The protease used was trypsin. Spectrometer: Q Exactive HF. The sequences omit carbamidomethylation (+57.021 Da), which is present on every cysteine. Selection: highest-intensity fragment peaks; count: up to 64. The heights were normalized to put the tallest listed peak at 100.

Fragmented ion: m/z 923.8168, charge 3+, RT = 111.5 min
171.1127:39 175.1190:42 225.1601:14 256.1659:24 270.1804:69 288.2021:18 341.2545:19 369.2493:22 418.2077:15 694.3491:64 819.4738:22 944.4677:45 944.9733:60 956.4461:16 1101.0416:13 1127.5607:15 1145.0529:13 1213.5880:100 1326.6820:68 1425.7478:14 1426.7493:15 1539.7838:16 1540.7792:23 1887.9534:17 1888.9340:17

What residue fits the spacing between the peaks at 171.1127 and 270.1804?
Between the peaks lies a gap of 99.0677, matching valine (V), for which the residue mass is 99.0684.

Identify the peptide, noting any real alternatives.
* IGVVLSGGQAPGGHNVISGIFDYLQDR | very high

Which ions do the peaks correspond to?
175.1190,y1
418.2077,y3
694.3491,y5
956.4461,y7
1213.5880,y10
1326.6820,y11
1425.7478,y12
1539.7838,y13
1887.9534,y17
944.4677,y17++
1101.0416,y21++
171.1127,b2
270.1804,b3
369.2493,b4
1426.7493,b16-NH3
341.2545,a4
256.1659,int(GVV)
944.9733,y17++ isotope
1540.7792,y13 isotope

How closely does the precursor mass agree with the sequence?
By calculation the m/z is 923.8155, which means an error of +1.4 ppm.

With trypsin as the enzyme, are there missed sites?
No missed cleavages.

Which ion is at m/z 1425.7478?
m/z 1425.7478 is identified as y12, representing the last 12 residues (VISGIFDYLQDR), charge 1+.